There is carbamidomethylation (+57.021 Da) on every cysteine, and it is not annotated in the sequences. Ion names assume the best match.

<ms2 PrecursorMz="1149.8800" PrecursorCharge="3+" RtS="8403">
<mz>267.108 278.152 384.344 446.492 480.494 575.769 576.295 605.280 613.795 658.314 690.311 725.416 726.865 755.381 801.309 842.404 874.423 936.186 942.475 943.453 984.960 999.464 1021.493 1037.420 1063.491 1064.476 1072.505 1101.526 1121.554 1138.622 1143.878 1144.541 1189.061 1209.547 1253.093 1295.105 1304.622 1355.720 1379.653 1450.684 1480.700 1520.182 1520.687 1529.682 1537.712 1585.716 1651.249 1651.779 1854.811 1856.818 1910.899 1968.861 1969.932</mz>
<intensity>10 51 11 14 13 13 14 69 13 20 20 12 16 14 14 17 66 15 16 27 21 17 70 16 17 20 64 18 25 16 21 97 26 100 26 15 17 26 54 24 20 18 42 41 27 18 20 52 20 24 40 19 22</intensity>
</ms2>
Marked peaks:
HE internal	267.108
y2	278.152
y10++	605.280
b11-H2O++	658.314
b5	690.311
y6	755.381
y7	842.404
b7	874.423
y8	943.453
b17++	999.464
b8	1021.493
b19++	1063.491
y9	1072.505
y20++	1101.526
p-H2O+++	1143.878
y10	1209.547
b22++	1253.093
b23-NH3++	1295.105
y11-H2O	1304.622
y12	1379.653
y13	1450.684
b12	1480.700
b27-H2O++	1520.182
y14-NH3	1520.687
y14	1537.712
b28++	1585.716
b29++	1651.249
y17	1854.811
b16	1910.899
Peptide: FRCPEALFQPSFLGMESAGIHETSYNSIMK (0.99)
Modified residues: only the fixed ones; Elemental formula: C153H231N39O46S3; Theoretical neutral mass: 3446.6098 Da; Explained intensity: 63%; Backbone bonds with an ion: 17 of 29; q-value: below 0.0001; Observed mass: 3446.618 Da; Order not shown by the fragments: F1-E5, A6-L7, Q9-P10, S11-F12, G14-E16, Y25-I28

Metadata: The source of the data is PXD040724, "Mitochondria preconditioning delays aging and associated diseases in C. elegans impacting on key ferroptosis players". Species sampled: Caenorhabditis elegans. Sample conditions: material: whole worms; extract: tryptic digest of worm lysate. Peptides were produced with trypsin as the protease. Instrument of acquisition: Q Exactive.